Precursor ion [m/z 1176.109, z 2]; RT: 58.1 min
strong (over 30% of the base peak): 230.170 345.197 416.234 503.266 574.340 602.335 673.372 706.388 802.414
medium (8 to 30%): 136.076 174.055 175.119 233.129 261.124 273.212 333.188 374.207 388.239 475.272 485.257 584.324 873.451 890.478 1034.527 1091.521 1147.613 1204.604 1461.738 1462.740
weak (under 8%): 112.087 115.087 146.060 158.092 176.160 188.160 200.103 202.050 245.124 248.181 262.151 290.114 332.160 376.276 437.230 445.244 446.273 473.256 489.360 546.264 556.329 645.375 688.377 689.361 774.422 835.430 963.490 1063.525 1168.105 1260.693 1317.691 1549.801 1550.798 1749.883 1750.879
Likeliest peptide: (tmt)-DASVAEAW(diox)LIAQEPYLASR (90%)
PTMs: a TMT 6/10/11-plex tag on the N-terminus and dioxidation on W8
Elemental formula: C102[13C]4H164N25[15N]O34
Intensity explained: 88%
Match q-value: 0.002
Protein's organism: Mus musculus
Measured neutral mass: 2350.203 Da
Order not shown by the fragments: P14-Y15
Annotated peaks:
imm R-NH3	112.087
imm Y	136.076
y1-NH3	158.092
y1	175.119
int. AQ	200.103
tag ion	230.170
int. PY-CO	233.129
y2-NH3	245.124
int. PY	261.124
y2	262.151
int. AW(diox)	290.114
int. W(diox)L	332.160
y3	333.188
b1	345.197
int. PYL	374.207
a2	388.239
b2	416.234
int. W(diox)LI	445.244
y4	446.273
a3	475.272
b3-H2O	485.257
b3	503.266
a4	574.340
b4-H2O	584.324
b4	602.335
a5	645.375
b5	673.372
y6-H2O	688.377
y6-NH3	689.361
y6	706.388
a6	774.422
b6	802.414
y7	835.430
b7	873.451
y8	963.490
y9	1034.527
a8	1063.525
b8	1091.521
y10	1147.613
b9	1204.604
y11	1260.693
b10	1317.691
y12-NH3	1461.738
y12-NH3 isotope	1462.740
y13	1549.801
y13 isotope	1550.798
y15	1749.883
y15 isotope	1750.879

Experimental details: Sample species: Mus musculus. Experimental condition: strain: C57BL/6 background; material: tibialis anterior muscle; health: mixed: healthy and Duchenne muscular dystrophy models; time: 16 weeks of age; multiplexed genotypes: wild type, mdx, mdx52 (3 mice each); fraction: IEF fraction 19. The proteins were cleaved with trypsin. Instrument and fragmentation method: Q Exactive, HCD.